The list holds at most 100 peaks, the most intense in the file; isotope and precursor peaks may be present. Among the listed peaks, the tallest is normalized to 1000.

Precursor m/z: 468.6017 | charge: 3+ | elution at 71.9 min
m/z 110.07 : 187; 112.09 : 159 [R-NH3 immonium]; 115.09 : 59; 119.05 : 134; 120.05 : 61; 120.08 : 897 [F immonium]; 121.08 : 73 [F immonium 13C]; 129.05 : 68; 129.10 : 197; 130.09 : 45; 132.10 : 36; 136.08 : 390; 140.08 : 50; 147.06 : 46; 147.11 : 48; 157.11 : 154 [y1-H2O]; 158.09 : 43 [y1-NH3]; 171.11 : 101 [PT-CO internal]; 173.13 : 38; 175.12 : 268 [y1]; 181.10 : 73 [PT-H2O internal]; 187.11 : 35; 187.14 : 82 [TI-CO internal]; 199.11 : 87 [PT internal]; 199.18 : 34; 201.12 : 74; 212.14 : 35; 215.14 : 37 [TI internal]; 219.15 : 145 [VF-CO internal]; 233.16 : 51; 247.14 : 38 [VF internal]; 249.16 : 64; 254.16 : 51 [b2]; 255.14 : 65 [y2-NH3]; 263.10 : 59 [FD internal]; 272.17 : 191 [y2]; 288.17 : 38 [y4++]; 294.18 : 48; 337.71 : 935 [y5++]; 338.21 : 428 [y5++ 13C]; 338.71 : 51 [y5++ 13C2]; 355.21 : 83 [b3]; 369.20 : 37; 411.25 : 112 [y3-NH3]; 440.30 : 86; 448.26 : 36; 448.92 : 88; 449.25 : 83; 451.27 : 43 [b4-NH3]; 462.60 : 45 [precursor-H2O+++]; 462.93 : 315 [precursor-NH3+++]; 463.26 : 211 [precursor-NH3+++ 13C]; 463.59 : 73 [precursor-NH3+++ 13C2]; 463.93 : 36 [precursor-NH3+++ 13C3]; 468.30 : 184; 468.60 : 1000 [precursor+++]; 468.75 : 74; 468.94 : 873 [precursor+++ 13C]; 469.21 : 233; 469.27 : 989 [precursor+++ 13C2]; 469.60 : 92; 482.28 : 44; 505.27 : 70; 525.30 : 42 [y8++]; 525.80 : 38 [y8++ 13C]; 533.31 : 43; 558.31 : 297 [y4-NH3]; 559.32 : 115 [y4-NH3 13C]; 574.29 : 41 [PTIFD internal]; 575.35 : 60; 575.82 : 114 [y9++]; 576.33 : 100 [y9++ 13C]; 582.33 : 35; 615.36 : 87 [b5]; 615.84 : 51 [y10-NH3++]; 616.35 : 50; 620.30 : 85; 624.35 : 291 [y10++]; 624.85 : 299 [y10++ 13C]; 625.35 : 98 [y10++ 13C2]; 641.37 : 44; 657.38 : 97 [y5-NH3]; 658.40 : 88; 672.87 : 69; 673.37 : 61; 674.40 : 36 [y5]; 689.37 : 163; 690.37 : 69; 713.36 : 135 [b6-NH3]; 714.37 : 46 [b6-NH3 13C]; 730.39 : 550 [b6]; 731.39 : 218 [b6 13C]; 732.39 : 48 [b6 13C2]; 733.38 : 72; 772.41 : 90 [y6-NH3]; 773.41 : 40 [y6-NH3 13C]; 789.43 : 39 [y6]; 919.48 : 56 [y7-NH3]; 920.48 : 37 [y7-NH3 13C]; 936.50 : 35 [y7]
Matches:
#1 RPTIFDVFRPR, probability 99%
Modified residues: none | Theoretical neutral mass: 1402.7834 Da | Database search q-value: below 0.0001 | Species: Drosophila melanogaster

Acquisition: In terms of species, the sample is from Drosophila melanogaster. Proteins were subjected to digestion with trypsin. Acquisition details: instrument Q Exactive, fragmentation HCD.